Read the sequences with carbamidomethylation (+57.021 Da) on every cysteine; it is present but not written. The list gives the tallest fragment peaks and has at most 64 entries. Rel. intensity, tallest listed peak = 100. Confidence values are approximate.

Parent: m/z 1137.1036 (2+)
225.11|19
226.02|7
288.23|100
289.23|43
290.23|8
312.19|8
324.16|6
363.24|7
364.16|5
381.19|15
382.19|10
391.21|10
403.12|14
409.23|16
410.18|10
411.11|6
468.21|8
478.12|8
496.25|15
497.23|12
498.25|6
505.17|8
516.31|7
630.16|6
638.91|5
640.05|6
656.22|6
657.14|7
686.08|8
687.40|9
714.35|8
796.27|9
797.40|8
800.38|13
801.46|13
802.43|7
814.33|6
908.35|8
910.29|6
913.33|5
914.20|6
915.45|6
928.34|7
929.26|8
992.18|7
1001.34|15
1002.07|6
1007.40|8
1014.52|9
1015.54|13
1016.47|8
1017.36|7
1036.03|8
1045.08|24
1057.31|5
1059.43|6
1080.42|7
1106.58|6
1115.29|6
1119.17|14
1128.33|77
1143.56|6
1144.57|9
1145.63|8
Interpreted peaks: y5 = 505.17, y9 = 908.35, y11 +VV = 1106.58, y13 2+ +AV = 638.91, y14-H2O 2+ = 687.40, parent-H2O 2+ = 1128.33
Top hit: LFSVLANHDAVVVAGFQGATEK (highly likely)
Mods: none
Share of listed intensity explained: 15%
Cleavages seen: 4 of 21
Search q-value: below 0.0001
Protein: Aspartokinase 1 (dapG, Q04795)
Taxon: Bacillus subtilis

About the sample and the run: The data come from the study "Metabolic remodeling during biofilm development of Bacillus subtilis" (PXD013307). Sampled organism(s): Bacillus subtilis subsp. subtilis NCIB 3610 = ATCC 6051 = DSM 10. Conditions of this sample: strain: NCIB 3610; material: pellicle biofilm cells; time: 28 h. The digestion used trypsin. Fragmented using HCD. The fragment scans are low resolution (about ±0.5 m/z).